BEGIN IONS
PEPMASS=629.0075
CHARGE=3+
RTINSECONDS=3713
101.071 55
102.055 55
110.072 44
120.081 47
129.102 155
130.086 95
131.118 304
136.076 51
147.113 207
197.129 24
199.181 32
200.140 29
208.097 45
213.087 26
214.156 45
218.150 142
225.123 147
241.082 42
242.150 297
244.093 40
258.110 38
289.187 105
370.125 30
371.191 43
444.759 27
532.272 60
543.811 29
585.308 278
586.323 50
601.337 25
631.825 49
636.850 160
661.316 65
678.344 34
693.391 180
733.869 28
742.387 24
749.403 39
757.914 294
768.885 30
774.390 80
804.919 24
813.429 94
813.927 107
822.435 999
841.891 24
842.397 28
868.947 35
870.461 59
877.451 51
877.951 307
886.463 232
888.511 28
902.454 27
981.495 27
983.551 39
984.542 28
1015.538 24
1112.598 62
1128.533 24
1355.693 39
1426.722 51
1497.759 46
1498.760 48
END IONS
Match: IQEELTRLQIENEAAK - high, 99%
Modified residues: none; Elemental formula: C80H137N23O29; Theoretical neutral mass: 1883.9953 Da; Error: +2.9 ppm; Intensity explained: 73%; Bond coverage: 14 of 15; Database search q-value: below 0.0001; Residues whose order the peaks leave open: N12-E13
Explained peaks: 822.44 y14^2+; 877.95 y15-NH3^2+; 242.15 b2; 757.91 y13^2+; 886.46 y15^2+; 147.11 y1; 693.39 y12^2+; 636.85 y11^2+; 129.10 y1-H2O; 225.12 b2-NH3; 218.15 y2; 813.93 y14-NH3^2+; 289.19 y3; 130.09 y1-NH3; 813.43 y14-H2O^2+; 774.39 y7; 661.32 y6; 532.27 y5; 870.46 b7; 101.07 Imm-Q; 102.06 Imm-E; 877.45 y15-H2O^2+; 586.32 y10^2+; 214.16 a2; 371.19 b3; 244.09 int(EN); 983.55 b8; 749.40 y13-NH3^2+; 258.11 int(QE); 200.14 y2-H2O; 902.45 y8; 1015.54 y9

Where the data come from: The sample was taken from Mus musculus. The sample: strain: C57BL/10J; extract: SDS lysate, MED FASP LysC and trypsin digest. Protease used: trypsin. Which instrument and fragmentation? Q Exactive HF and HCD.